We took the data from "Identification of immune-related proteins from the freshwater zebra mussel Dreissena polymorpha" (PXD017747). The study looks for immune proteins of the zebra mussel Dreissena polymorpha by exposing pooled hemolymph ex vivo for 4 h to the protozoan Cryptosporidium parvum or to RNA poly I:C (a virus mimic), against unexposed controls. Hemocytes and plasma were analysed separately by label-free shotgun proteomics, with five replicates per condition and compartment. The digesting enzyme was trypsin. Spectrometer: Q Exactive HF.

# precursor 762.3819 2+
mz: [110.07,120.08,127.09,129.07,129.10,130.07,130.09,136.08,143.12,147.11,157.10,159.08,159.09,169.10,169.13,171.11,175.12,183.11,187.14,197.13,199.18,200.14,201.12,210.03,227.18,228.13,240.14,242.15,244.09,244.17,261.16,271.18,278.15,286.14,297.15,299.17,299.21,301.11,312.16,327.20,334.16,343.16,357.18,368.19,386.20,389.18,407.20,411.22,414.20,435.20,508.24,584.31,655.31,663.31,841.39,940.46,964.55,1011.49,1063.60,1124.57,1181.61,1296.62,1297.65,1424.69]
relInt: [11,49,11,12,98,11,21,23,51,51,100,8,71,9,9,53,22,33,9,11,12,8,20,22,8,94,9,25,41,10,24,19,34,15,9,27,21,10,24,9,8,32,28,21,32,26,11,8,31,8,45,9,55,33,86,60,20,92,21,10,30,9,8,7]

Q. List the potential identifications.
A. VGADGLAVWFTEMK
Assignment confidence: confident
Close rivals: -

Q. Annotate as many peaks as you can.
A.
m/z 120.08: imm(F)
m/z 129.07: internal GA
m/z 129.10: a2
m/z 130.09: y1-17
m/z 143.12: internal GL-28
m/z 147.11: y1
m/z 157.10: b2
m/z 159.09: imm(W)
m/z 171.11: internal GL
m/z 200.14: a3
m/z 228.13: b3
m/z 242.15: internal GLA
m/z 244.09: internal GAD
m/z 278.15: y2
m/z 286.14: internal DGL
m/z 301.11: internal GADG
m/z 334.16: internal WF
m/z 343.16: b4
m/z 389.18: y3-18
m/z 407.20: y3
m/z 435.20: internal WFT
m/z 508.24: y4
m/z 584.31: b7
m/z 655.31: y5
m/z 841.39: y6
m/z 940.46: y7
m/z 1011.49: y8
m/z 1124.57: y9
m/z 1181.61: y10
m/z 1296.62: y11
m/z 1424.69: y13

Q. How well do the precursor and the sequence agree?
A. Since the calculated m/z is 762.3818, the error works out to +0.2 ppm.

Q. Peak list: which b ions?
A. b2, b3, b4 and b7.